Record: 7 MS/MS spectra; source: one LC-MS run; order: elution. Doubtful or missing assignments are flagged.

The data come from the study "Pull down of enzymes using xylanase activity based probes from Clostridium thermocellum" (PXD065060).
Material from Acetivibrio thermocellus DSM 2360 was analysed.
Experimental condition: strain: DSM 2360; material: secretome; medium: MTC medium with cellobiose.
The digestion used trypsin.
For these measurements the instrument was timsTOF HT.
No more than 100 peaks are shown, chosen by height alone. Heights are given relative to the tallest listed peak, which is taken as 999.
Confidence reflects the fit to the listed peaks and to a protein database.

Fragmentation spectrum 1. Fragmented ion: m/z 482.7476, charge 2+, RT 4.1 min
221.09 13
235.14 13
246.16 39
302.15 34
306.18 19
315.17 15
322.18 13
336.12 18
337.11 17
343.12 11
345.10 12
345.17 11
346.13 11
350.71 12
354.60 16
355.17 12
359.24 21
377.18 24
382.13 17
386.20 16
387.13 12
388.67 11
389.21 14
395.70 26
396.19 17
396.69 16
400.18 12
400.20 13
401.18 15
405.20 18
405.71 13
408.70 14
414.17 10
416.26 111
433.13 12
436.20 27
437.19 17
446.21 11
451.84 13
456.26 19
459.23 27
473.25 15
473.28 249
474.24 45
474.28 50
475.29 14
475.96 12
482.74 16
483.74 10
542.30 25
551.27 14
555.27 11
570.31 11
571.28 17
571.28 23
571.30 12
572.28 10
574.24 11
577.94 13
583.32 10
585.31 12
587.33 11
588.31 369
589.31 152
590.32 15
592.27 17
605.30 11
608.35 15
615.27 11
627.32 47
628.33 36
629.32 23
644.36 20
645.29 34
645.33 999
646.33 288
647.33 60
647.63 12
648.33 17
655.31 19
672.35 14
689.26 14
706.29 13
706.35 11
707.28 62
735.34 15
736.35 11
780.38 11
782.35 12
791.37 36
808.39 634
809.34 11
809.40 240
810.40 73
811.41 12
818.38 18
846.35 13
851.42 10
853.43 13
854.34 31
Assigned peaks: {"246.16": "y2 +AR", "359.24": "y3 +L", "416.26": "y4 +G", "473.28": "y5 +G", "588.31": "y6 +N[Deamidated]", "645.33": "y7 +G", "808.39": "y8 +Y", "377.18": "b4", "456.26": "y5-NH3", "571.28": "y6-NH3", "791.37": "y8-NH3", "396.19": "y8-NH3²⁺", "302.15": "b3-H2O", "482.74": "precursor²⁺", "221.09": "internal-YG", "336.12": "internal-YGN[Deamidated]", "474.28": "y5 M+1", "475.29": "y5 M+2", "589.31": "y6 M+1", "646.33": "y7 M+1", "647.33": "y7 M+2", "809.40": "y8 M+1", "810.40": "y8 M+2"}
Plausible peptides:
1. GVYGN[Deamidated]GGLAR (confidence 99%)

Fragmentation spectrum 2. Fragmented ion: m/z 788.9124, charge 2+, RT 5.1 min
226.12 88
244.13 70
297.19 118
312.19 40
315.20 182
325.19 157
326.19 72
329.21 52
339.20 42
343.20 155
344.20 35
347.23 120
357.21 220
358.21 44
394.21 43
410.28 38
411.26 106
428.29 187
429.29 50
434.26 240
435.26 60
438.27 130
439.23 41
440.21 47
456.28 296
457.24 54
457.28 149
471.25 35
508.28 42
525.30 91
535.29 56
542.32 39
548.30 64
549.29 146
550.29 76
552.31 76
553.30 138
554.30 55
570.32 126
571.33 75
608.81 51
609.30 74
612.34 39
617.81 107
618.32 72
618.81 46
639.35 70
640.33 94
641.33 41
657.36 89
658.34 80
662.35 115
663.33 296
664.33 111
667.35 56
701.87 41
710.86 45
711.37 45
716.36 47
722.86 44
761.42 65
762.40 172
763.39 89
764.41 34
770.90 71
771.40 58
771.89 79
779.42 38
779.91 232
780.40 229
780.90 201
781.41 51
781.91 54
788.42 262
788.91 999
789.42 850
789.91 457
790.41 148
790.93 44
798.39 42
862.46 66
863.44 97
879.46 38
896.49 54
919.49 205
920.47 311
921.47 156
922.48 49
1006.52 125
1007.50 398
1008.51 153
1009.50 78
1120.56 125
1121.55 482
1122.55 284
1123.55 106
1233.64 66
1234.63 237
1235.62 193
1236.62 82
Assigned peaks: {"347.23": "y3 +SIK", "434.26": "y4 +S", "549.29": "y5 +N[Deamidated]", "663.33": "y6 +N", "762.40": "y7 +V", "863.44": "y8 +T", "920.47": "y9 +G", "1007.50": "y10 +S", "1121.55": "y11 +N", "1234.63": "y12 +L", "617.81": "y12²⁺", "667.35": "y13²⁺ +V", "710.86": "y14²⁺ +S", "244.13": "b3 +VGS", "343.20": "b4 +V", "456.28": "b5 +L", "570.32": "b6 +N", "657.36": "b7 +S", "329.21": "y3-H2O", "608.81": "y12-H2O²⁺", "609.30": "y12-NH3²⁺", "658.34": "y13-H2O²⁺", "701.87": "y14-H2O²⁺", "226.12": "b3-H2O", "325.19": "b4-H2O", "438.27": "b5-H2O", "552.31": "b6-H2O", "553.30": "b6-NH3", "639.35": "b7-H2O", "640.33": "b7-NH3", "798.39": "b9-NH3", "896.49": "b10-H2O", "315.20": "a4", "428.29": "a5", "779.91": "precursor-H2O²⁺", "788.91": "precursor²⁺", "357.21": "internal-GSVL", "326.19": "b4-H2O M+1", "344.20": "b4 M+1", "358.21": "internal-GSVL M+1", "429.29": "a5 M+1", "435.26": "y4 M+1", "457.28": "b5 M+1", "550.29": "y5 M+1", "554.30": "b6-NH3 M+1", "571.33": "b6 M+1", "618.32": "y12²⁺ M+1", "618.81": "y12²⁺ M+2", "664.33": "y6 M+1", "711.37": "y14²⁺ M+1", "763.39": "y7 M+1", "780.40": "precursor-H2O²⁺ M+1", "780.90": "precursor-H2O²⁺ M+2", "781.41": "precursor-H2O²⁺ M+3", "789.42": "precursor²⁺ M+1", "789.91": "precursor²⁺ M+2", "790.41": "precursor²⁺ M+3", "921.47": "y9 M+1", "922.48": "y9 M+2", "1008.51": "y10 M+1", "1009.50": "y10 M+2", "1122.55": "y11 M+1", "1123.55": "y11 M+2", "1235.62": "y12 M+1", "1236.62": "y12 M+2"}
Plausible peptides:
1. VGSVLNSGTVNN[Deamidated]SSIK (confidence 80%)
2. VGSVLNSGTVN[Deamidated]NSSIK (confidence 20%)
The fragments leave the site open.

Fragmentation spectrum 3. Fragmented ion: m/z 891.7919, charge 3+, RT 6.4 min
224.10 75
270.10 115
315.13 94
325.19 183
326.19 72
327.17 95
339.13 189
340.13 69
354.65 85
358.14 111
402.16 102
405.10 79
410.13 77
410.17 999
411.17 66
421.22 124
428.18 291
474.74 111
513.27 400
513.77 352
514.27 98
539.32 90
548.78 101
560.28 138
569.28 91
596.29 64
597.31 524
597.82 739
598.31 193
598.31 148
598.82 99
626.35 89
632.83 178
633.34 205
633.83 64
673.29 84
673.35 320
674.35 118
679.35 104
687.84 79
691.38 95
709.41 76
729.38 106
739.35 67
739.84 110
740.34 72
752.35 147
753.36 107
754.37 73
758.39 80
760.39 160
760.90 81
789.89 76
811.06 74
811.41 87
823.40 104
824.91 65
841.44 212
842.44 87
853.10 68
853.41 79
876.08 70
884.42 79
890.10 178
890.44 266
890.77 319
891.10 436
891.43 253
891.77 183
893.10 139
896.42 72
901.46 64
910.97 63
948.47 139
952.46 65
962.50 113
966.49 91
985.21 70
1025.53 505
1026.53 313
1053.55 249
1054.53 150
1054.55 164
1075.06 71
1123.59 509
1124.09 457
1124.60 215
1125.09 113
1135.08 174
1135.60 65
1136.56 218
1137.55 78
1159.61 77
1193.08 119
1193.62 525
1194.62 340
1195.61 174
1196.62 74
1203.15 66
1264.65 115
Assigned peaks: {"673.35": "y6", "841.44": "y8 +PA", "421.22": "y8²⁺", "1025.53": "y10 +PS", "513.27": "y10²⁺", "548.78": "y11²⁺ +A", "1193.62": "y12 +P", "597.31": "y12²⁺", "1264.65": "y13 +A", "632.83": "y13²⁺", "760.39": "y16²⁺ +PSA", "910.97": "y19²⁺ +LST", "1075.06": "y22²⁺ +QVT", "1123.59": "y23²⁺ +P", "270.10": "b3 +[Delta:H(2)C(2)]-DGA", "428.18": "b5 +SA", "752.35": "b8 +PQV", "853.41": "b9 +T", "966.49": "b10 +L", "339.13": "b4-H2O", "410.17": "b5-H2O", "948.47": "b10-H2O", "1136.56": "b12-H2O", "325.19": "internal-PQV", "539.32": "internal-PQVTL", "626.35": "internal-PQVTLS", "326.19": "internal-PQV M+1", "411.17": "b5-H2O M+1", "513.77": "y10²⁺ M+1", "514.27": "y10²⁺ M+2", "597.82": "y12²⁺ M+1", "598.31": "y12²⁺ M+2", "598.82": "y12²⁺ M+3", "633.34": "y13²⁺ M+1", "674.35": "y6 M+1", "753.36": "b8 M+1", "754.37": "b8 M+2", "842.44": "y8 M+1", "1026.53": "y10 M+1", "1124.09": "y23²⁺ M+1", "1124.60": "y23²⁺ M+2", "1137.55": "b12-H2O M+1", "1194.62": "y12 M+1", "1195.61": "y12 M+2", "1196.62": "y12 M+3"}
Plausible peptides:
1. [Delta:H(2)C(2)]-DGASAPQVTLSTPSAAPAPSPAPAQETK (confidence 65%)

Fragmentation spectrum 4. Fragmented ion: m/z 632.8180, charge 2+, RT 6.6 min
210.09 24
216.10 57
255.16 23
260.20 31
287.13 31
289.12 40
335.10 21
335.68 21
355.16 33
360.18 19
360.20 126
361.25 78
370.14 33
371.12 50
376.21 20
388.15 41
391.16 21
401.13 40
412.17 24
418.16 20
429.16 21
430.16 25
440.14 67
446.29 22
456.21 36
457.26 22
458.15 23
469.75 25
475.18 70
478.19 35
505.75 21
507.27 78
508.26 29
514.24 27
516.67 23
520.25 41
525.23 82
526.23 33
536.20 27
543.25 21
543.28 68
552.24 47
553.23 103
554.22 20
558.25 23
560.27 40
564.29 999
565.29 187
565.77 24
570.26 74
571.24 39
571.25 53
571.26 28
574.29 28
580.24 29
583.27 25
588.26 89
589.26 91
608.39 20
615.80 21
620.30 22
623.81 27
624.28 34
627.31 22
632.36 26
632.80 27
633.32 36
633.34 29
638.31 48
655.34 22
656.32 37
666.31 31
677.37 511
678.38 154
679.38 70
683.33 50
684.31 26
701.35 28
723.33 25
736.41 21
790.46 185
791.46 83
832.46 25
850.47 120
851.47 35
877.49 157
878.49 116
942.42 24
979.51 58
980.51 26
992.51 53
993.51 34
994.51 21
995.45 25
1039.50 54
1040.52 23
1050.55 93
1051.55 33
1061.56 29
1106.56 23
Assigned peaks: {"360.20": "y3 +GQR", "507.27": "y4 +F", "564.29": "y5 +G", "677.37": "y6 +I", "790.46": "y7 +L", "877.49": "y8 +S", "992.51": "y9 +D", "1106.56": "y10 +N", "388.15": "b4", "475.18": "b5 +S", "588.26": "b6 +L", "701.35": "b7 +I", "371.12": "b4-NH3", "458.15": "b5-NH3", "571.24": "b6-NH3", "683.33": "b7-H2O", "684.31": "b7-NH3", "560.27": "a6", "623.81": "precursor-H2O²⁺", "216.10": "internal-TN", "565.29": "y5 M+1", "678.38": "y6 M+1", "679.38": "y6 M+2", "791.46": "y7 M+1", "878.49": "y8 M+1", "993.51": "y9 M+1", "994.51": "y9 M+2"}
Plausible peptides:
1. GTNDSLIGFGQR (confidence 99%)

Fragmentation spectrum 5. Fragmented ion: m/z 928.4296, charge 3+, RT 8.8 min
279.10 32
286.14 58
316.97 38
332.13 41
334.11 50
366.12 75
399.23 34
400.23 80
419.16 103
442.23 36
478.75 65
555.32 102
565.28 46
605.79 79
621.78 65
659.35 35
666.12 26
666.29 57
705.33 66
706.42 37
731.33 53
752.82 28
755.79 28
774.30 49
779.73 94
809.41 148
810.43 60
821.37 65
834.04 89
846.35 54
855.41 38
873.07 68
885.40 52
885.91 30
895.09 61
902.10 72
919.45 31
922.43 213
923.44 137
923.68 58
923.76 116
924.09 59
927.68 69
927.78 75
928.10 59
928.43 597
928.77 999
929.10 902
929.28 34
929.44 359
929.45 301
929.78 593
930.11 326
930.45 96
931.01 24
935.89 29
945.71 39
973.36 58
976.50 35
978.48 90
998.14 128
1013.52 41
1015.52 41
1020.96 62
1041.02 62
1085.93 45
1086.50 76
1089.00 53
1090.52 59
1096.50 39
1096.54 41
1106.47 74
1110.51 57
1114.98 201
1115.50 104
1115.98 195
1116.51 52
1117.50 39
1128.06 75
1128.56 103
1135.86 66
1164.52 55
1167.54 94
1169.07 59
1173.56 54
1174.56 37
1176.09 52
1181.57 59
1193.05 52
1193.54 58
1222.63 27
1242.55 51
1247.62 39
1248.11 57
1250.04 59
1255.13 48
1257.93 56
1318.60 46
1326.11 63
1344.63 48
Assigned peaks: {"809.41": "y7", "478.75": "y8²⁺ +F", "1013.52": "y9 +G", "731.33": "y13²⁺", "1020.96": "y18²⁺", "1086.50": "y19²⁺ +M", "1114.98": "y20²⁺ +G", "1164.52": "y21²⁺ +V", "1193.05": "y22²⁺ +G", "834.04": "y23³⁺ +D", "399.23": "b4", "555.32": "b6 +GV", "1110.51": "y10-H2O", "1106.47": "y20-NH3²⁺", "922.43": "precursor-H2O³⁺", "928.43": "precursor³⁺", "286.14": "internal-LDG", "334.11": "internal-ADM[Oxidation]", "928.77": "precursor³⁺ M+1", "929.10": "precursor³⁺ M+2", "929.44": "precursor³⁺ M+3"}
Plausible peptides:
1. GLLDGVGMQSHINADM[Oxidation]N[Deamidated]GFSGIQNYK (confidence 55%)
2. GLLDGVGMQSHIN[Deamidated]ADM[Oxidation]NGFSGIQNYK (confidence 10%)
The fragments leave the site open.

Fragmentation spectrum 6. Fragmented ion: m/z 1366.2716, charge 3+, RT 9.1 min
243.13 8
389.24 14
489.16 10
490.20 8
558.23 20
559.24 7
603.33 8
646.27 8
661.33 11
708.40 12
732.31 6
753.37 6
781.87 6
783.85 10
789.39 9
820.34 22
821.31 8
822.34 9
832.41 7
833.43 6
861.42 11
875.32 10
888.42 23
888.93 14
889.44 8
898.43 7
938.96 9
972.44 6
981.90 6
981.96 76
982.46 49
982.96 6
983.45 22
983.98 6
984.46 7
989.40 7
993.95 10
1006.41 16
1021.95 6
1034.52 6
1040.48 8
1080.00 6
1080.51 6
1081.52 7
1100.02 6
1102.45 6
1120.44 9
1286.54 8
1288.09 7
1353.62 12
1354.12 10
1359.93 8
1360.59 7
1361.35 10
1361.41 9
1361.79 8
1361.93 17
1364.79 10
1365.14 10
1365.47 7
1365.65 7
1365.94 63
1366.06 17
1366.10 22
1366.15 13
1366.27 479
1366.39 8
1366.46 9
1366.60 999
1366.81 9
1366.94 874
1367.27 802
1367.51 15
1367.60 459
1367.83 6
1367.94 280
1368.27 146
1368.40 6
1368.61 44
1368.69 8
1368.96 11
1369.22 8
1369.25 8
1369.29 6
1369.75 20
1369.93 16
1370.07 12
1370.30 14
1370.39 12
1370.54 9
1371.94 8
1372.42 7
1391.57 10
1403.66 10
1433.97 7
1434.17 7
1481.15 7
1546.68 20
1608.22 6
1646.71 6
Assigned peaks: {"389.24": "y3 +IEK", "603.33": "y5 +VD", "789.39": "y7 +EG", "753.37": "y13²⁺", "781.87": "y14²⁺ +G", "888.42": "y16²⁺ +NV", "1353.62": "y24²⁺", "243.13": "b2 +IE", "558.23": "b5 +AED", "820.34": "b7 +FD", "1006.41": "b8 +W", "1120.44": "b10 +GG", "1391.57": "b13 +N[Deamidated]GV", "1102.45": "b10-H2O", "1360.59": "precursor-NH3³⁺", "1366.27": "precursor³⁺", "559.24": "b5 M+1", "888.93": "y16²⁺ M+1", "1354.12": "y24²⁺ M+1", "1366.60": "precursor³⁺ M+1", "1366.94": "precursor³⁺ M+2", "1367.27": "precursor³⁺ M+3"}
Plausible peptides:
1. IEAEDFDWGGN[Deamidated]GVSYYDTDSVNVGGQYRPDEGVDIEK (confidence 90%)

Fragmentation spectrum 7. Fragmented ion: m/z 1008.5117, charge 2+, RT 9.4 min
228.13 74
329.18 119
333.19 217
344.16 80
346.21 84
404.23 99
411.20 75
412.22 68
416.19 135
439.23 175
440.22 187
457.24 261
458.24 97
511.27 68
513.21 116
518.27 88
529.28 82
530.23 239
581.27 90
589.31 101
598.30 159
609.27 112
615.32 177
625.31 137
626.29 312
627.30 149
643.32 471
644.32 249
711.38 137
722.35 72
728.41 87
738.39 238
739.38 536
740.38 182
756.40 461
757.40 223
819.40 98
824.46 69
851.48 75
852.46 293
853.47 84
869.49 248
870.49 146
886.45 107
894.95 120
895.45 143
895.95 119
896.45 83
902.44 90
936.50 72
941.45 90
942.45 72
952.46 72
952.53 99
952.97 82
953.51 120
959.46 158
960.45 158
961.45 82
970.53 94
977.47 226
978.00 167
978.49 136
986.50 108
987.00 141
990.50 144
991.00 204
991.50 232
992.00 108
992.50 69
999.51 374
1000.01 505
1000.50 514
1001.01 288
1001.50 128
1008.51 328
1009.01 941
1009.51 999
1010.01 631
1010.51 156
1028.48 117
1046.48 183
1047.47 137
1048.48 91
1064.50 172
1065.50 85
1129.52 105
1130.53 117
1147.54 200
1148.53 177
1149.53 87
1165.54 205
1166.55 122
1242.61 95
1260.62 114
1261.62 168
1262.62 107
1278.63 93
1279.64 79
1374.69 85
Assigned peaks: {"333.19": "y2 +WK", "404.23": "y3 +A", "518.27": "y4 +N", "589.31": "y5 +A", "819.40": "y7 +TE", "977.47": "y9 +GT", "1046.48": "y10 +S[Dehydrated]", "1147.54": "y11 +T", "1260.62": "y12 +L", "894.95": "y16²⁺", "228.13": "b2 +IN", "329.18": "b3 +T", "457.24": "b4 +Q", "643.32": "b5 +W", "756.40": "b6 +L", "869.49": "b7 +L", "970.53": "b8 +T", "902.44": "y8-H2O", "959.46": "y9-H2O", "1028.48": "y10-H2O", "1129.52": "y11-H2O", "1242.61": "y12-H2O", "439.23": "b4-H2O", "440.22": "b4-NH3", "625.31": "b5-H2O", "626.29": "b5-NH3", "738.39": "b6-H2O", "739.38": "b6-NH3", "851.48": "b7-H2O", "852.46": "b7-NH3", "952.53": "b8-H2O", "953.51": "b8-NH3", "615.32": "a5", "728.41": "a6", "999.51": "precursor-H2O²⁺", "1000.01": "precursor-NH3²⁺", "1008.51": "precursor²⁺", "344.16": "internal-NTQ", "416.19": "internal-TQW", "529.28": "internal-TQWL", "530.23": "internal-NTQW", "458.24": "b4 M+1", "627.30": "b5-NH3 M+1", "644.32": "b5 M+1", "740.38": "b6-NH3 M+1", "757.40": "b6 M+1", "853.47": "b7-NH3 M+1", "870.49": "b7 M+1", "895.45": "y16²⁺ M+1", "895.95": "y16²⁺ M+2", "896.45": "y16²⁺ M+3", "960.45": "y9-H2O M+1", "961.45": "y9-H2O M+2", "1000.50": "precursor-NH3²⁺ M+1", "1001.01": "precursor-NH3²⁺ M+2", "1130.53": "y11-H2O M+1", "1261.62": "y12 M+1", "1262.62": "y12 M+2"}
Plausible peptides:
1. INTQWLLTS[Dehydrated]GTTEANAWK (confidence 40%)
2. INTQWLLTSGT[Dehydrated]TEANAWK (confidence 30%)
3. INTQWLLT[Dehydrated]SGTTEANAWK (confidence 15%)
The fragments leave the site open.